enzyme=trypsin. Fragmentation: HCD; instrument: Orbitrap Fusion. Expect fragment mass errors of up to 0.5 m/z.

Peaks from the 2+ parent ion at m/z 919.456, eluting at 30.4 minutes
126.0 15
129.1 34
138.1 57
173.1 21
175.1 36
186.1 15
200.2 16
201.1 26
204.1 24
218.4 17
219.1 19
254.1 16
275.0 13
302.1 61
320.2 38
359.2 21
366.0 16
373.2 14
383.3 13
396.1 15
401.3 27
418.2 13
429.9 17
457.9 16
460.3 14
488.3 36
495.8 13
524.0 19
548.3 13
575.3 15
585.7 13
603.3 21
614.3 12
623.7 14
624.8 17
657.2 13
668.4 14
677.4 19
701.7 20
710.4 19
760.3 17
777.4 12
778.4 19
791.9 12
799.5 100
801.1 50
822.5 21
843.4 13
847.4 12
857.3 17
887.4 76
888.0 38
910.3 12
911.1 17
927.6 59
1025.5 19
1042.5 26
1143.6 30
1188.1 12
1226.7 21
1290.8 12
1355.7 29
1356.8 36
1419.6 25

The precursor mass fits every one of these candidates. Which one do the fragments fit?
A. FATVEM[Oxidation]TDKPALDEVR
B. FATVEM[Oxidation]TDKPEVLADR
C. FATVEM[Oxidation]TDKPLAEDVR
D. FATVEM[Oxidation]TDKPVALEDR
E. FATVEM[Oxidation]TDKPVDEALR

The answer is E, FATVEM[Oxidation]TDKPVDEALR. Compare the matched b and y ions: 13 for A, 13 for B, 13 for C, 14 for D and 16 for E.

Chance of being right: 99%
Fragment assignments:
ion	m/z
y(1)	175.1
b(2)-H2O	201.1
b(2)	219.1
b(3)-H2O	302.1
b(3)	320.2
y(3)	359.2
b(4)-H2O	401.3
y(4)	488.3
b(5)	548.3
y(5)	603.3
b(6)-H2O	677.4
y(12)(2+)	710.4
b(7)-H2O	778.4
y(7)	799.5
p-H2O(2+)	910.3
y(8)	927.6
y(9)-NH3	1025.5
y(9)	1042.5
y(10)	1143.6
y(12)	1419.6